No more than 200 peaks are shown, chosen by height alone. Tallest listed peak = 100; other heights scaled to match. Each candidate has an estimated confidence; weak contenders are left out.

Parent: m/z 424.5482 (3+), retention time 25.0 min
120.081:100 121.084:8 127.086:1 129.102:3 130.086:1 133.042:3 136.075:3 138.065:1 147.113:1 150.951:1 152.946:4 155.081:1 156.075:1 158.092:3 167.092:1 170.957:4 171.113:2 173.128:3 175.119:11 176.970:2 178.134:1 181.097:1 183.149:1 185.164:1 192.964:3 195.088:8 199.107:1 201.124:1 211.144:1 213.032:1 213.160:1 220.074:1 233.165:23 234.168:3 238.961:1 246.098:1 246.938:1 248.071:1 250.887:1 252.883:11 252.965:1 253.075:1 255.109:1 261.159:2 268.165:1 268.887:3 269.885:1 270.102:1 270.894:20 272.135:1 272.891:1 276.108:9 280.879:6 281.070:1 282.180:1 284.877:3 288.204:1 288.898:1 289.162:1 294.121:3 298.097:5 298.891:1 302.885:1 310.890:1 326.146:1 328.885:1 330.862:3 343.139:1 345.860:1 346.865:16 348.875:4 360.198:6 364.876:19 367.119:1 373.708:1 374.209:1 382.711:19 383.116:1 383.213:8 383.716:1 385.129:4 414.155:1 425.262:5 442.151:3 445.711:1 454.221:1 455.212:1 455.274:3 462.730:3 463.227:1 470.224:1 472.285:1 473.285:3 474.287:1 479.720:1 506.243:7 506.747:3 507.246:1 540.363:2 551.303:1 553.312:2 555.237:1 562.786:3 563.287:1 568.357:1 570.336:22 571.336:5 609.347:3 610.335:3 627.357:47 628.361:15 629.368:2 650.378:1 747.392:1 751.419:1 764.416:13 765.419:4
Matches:
* FLSC[+57.0215]HGPLANR: near certain, 99%
Modified residues: carbamidomethylation on C4
Chemical formula: C55H86N18O15S
Theoretical neutral mass: 1270.6241 Da
Precursor mass error: -1.0 ppm
Matched intensity: 68%
Bonds covered: 10 of 10
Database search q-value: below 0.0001
Peak annotations:
ion	m/z
y1+	175.119
y2+	289.162
y3+	360.198
y4+	473.285
y5+	570.336
y6+	627.357
y7+	764.416
y7++	382.711
y8++	462.730
y9++	506.243
y10++	562.786
b2+	261.159
y1-NH3+	158.092
y2-NH3+	272.135
y4-H2O+	455.274
y5-NH3+	553.312
y6-NH3+	610.335
y7-NH3+	747.392
a2+	233.165
int(GP-CO)	127.086
int(GP)	155.081
int(HG-CO)	167.092
int(LS-CO)	173.128
int(PL-CO)	183.149
int(HG)	195.088
int(LS)	201.124
int(PL)	211.144
int(SC[+57.0215]-CO)	220.074
int(SC[+57.0215])	248.071
int(GPL)	268.165
int(C[+57.0215]H-CO)	270.102
int(PLA)	282.180
int(C[+57.0215]H)	298.097
int(SC[+57.0215]H-H2O)	367.119
int(SC[+57.0215]H)	385.129
int(SC[+57.0215]HG)	442.151
immonium F	120.081
immonium C(cam)	133.042
immonium F M+1	121.084
a2+ M+1	234.168
y7++ M+1	383.213
y7++ M+2	383.716
y8++ M+1	463.227
y4+ M+1	474.287
y9++ M+1	506.747
y9++ M+2	507.246
y10++ M+1	563.287
y5+ M+1	571.336
y6+ M+1	628.361
y6+ M+2	629.368
y7+ M+1	765.419

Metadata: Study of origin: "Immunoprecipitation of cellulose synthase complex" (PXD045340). Organism of origin: Arabidopsis thaliana. 10-day-old seedlings homogenised in Co-IP buffer; 5 mg protein incubated with GFP-Trap A beads, washed, on-bead trypsin digestion with DTT reduction and iodoacetamide alkylation; LC-MS/MS on Q Exactive; Proteome Discoverer 2.4 search. Peptides were generated by digestion with trypsin. Acquired on Q Exactive with HCD.